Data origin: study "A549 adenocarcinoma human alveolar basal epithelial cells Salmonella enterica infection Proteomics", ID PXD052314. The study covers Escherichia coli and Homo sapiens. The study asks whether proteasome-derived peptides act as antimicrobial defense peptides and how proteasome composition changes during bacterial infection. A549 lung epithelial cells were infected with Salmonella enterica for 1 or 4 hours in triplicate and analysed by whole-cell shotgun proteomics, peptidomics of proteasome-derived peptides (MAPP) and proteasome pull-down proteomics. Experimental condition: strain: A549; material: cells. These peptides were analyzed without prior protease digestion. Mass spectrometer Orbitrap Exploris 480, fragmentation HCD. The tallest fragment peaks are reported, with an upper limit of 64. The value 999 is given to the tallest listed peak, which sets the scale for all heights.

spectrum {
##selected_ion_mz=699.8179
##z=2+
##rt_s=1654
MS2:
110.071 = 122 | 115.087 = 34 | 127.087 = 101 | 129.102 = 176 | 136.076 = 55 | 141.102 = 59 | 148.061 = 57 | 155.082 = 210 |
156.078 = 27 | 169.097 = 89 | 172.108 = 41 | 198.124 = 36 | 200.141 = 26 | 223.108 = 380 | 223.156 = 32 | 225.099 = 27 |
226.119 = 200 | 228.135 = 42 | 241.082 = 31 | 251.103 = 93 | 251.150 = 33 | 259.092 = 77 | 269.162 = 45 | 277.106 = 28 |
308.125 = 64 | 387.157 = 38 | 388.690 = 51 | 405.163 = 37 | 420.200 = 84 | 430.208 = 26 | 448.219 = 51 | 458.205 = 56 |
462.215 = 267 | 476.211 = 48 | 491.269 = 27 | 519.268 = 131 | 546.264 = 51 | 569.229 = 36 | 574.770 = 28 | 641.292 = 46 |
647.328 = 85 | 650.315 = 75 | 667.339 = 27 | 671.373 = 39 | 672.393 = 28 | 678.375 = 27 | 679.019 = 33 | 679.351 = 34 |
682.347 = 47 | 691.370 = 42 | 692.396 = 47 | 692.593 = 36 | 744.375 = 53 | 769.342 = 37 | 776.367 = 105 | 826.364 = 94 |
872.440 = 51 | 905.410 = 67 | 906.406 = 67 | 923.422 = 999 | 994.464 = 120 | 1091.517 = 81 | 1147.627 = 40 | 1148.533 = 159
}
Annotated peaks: 148.061 = y1 +E | 277.106 = y2 +E | 405.163 = y3 +Q | 641.292 = y5 +HV | 769.342 = y7 +AG | 826.364 = y8 +G | 923.422 = y9 +P | 462.215 = y9^2 | 1091.517 = y11 +PA | 546.264 = y11^2 | 1148.533 = y12 +G | 574.770 = y12^2 | 251.103 = b2 +SY | 308.125 = b3 +G | 476.211 = b5 +PA | 994.464 = b11 | 259.092 = y2-H2O | 387.157 = y3-H2O | 905.410 = y9-H2O | 906.406 = y9-NH3 | 458.205 = b5-H2O | 223.108 = a2 | 448.219 = a5 | 127.087 = int GP-CO | 141.102 = int PA-CO | 155.082 = int GP | 169.097 = int PA | 200.141 = int VQ-CO | 226.119 = int GPA | 228.135 = int VQ | 420.200 = int PGAGH | 519.268 = int PGAGHV | 110.071 = H immonium | 136.076 = Y immonium
Candidate sequences: {"SYGPAPGAGHVQEE": "high"}
PTMs: none; Elemental formula: C60H87N17O22; Mass error: +0.1 ppm; Matched intensity: 74%; Bonds covered: 9 of 13; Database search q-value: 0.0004; Measured neutral mass: 1397.621 Da; Stretches of unproven order: S1-Y2, P4-A5, A8-G9, H10-V11